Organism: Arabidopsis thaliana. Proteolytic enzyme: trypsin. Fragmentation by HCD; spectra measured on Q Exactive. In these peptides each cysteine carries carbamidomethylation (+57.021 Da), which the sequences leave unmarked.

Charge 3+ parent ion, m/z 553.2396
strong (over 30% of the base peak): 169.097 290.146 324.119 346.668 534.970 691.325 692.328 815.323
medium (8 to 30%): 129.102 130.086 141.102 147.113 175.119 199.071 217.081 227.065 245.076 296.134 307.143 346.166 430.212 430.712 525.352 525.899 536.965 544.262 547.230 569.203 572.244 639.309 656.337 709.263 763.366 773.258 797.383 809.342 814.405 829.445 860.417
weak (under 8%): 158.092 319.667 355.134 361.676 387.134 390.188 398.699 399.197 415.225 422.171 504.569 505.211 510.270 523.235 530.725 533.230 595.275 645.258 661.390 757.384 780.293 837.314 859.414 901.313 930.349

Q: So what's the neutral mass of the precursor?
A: 1656.697 Da, where the mass equals 3 times (m/z − 1.00728).

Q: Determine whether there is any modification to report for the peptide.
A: Yes, this peptide carries oxidation on M10 and oxidation on M11.

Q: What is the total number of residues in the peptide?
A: It contains 14 residues.

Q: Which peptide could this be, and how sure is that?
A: QLREETGAGM[+15.9949]M[+15.9949]DCK
How sure: 0.99
Also possible: none found

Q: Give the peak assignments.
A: 147.113: y(1)+, 307.143: y(2)+, 422.171: y(3)+, 569.203: y(4)+, 773.258: y(6)+, 387.134: y(6)++, 901.313: y(8)+, 656.337: b(5)+, 757.384: b(6)+, 814.405: b(7)+, 129.102: y(1)-H2O+, 130.086: y(1)-NH3+, 709.263: y(6)-CH4SO+, 355.134: y(6)-CH4SO++, 510.270: b(4)-NH3+, 639.309: b(5)-NH3+, 319.667: b(5)-H2O++, 797.383: b(7)-NH3+, 398.699: b(7)-H2O++, 399.197: b(7)-NH3++, 547.230: prec-H2O+++

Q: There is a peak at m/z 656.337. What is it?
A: m/z 656.337 is b(5)+: the first 5 residues (QLREE), charge 1+.